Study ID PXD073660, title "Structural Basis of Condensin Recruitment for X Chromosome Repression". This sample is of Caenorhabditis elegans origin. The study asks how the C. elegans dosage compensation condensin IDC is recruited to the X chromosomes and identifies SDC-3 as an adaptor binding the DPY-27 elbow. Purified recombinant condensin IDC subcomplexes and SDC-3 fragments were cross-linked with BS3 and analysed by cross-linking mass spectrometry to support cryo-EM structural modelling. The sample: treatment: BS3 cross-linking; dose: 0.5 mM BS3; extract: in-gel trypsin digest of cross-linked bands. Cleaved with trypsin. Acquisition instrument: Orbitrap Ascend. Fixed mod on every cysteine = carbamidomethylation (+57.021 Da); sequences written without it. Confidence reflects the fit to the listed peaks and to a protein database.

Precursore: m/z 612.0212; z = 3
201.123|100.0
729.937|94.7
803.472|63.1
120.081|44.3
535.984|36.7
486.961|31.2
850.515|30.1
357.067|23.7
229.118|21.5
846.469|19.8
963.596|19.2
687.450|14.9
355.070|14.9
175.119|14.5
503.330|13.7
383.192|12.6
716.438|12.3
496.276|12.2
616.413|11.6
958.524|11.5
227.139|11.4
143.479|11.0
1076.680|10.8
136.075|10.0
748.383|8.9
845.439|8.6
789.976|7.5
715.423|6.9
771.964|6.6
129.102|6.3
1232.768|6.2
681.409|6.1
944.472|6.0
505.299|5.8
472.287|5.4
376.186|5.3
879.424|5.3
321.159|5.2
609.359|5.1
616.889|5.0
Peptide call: DIFPEK[Formyl]LIYALSIKR
Match probability: 90%
Modified residues: formylation on K6
Formula: C87H140N20O23
Share of listed intensity explained: 76%
Source protein: Condensin complex subunit dpy-26 (dpy-26, G5EGE9)
Residues: 215-229
Species: Caenorhabditis elegans
Neutral mass: 1833.042 Da
Ions assigned:
175.119  y1
503.330  y4
616.413  y5
687.450  y6
850.515  y7
963.596  y8
1076.680  y9
1232.768  y10
616.889  y10++
681.409  y11++
729.937  y12++
486.961  y12+++
803.472  y13++
535.984  y13+++
229.118  b2
376.186  b3
201.123  a2
383.192  internal PEK[Formyl]
496.276  internal PEK[Formyl]L
609.359  internal PEK[Formyl]LI
120.081  imm(F)
136.075  imm(Y)